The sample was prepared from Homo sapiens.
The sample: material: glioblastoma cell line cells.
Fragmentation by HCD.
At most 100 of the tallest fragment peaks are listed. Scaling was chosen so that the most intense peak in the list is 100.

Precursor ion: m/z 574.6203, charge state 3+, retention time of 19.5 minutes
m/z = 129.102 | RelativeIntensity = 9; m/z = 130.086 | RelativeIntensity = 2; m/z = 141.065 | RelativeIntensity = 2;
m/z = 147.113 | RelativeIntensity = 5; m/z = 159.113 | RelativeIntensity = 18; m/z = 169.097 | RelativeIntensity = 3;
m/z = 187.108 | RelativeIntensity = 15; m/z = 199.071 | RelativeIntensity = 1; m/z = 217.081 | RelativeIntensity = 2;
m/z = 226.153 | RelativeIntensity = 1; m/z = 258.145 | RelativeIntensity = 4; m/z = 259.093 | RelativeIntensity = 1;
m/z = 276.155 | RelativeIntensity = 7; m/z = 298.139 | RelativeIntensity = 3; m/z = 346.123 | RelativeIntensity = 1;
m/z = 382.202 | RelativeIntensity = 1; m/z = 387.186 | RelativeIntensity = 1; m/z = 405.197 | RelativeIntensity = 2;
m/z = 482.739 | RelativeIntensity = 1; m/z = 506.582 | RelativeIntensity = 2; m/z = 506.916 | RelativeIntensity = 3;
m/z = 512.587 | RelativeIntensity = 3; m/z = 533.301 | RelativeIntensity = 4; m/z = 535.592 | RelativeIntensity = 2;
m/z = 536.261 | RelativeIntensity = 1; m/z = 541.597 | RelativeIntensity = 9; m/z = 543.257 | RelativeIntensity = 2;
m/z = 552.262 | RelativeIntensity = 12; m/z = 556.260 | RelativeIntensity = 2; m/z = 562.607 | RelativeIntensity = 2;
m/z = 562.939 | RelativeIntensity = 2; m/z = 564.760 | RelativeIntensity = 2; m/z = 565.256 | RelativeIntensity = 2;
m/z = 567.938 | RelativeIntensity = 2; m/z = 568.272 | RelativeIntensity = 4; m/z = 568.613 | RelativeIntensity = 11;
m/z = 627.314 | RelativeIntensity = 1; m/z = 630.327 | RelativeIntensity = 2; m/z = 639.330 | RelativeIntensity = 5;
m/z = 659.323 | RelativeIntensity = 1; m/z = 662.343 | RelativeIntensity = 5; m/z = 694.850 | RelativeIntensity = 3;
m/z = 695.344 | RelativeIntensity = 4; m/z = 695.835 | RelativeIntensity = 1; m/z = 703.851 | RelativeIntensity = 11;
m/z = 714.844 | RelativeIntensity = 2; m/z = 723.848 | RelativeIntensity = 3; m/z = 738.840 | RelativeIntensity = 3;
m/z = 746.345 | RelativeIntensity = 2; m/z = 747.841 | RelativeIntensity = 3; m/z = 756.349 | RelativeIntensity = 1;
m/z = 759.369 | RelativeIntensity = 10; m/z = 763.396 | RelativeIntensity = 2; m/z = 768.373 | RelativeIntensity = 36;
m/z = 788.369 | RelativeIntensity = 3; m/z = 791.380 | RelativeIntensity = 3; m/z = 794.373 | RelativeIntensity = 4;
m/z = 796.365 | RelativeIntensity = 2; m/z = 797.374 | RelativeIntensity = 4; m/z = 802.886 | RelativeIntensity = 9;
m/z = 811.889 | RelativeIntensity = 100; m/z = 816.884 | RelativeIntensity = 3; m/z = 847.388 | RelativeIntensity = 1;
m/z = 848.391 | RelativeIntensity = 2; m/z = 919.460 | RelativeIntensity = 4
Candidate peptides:
#1 VSEEETKKEEKEEK, near certain, 99%
Modifications: none
Chemical formula: C71H120N18O31
Mass error: +1.4 ppm
Bonds covered: 10 of 13
Species: Homo sapiens
Measured neutral mass: 1720.839 Da
Order taken from the database: E5-K7, E10-K11
Fragment assignments: 129.102 y1-H2O; 130.086 y1-NH3; 147.113 y1; 159.113 a2; 169.097 b2-H2O; 187.108 b2; 199.071 int. SE-H2O; 217.081 int. SE; 258.145 y2-H2O; 259.093 int. EE; 276.155 y2; 298.139 b3-H2O; 346.123 int. SEE; 387.186 y3-H2O; 405.197 y3; 512.587 y12+++; 541.597 y13+++; 568.613 prec-H2O+++; 630.327 y10-H2O++; 639.330 y10++; 659.323 b11++; 662.343 y5; 694.850 y11-H2O++; 695.344 y11-NH3++; 703.851 y11++; 714.844 b12-H2O++; 723.848 b12++; 759.369 y12-H2O++; 768.373 y12++; 788.369 b13++; 791.380 y6; 802.886 y13-H2O++; 811.889 y13++; 919.460 y7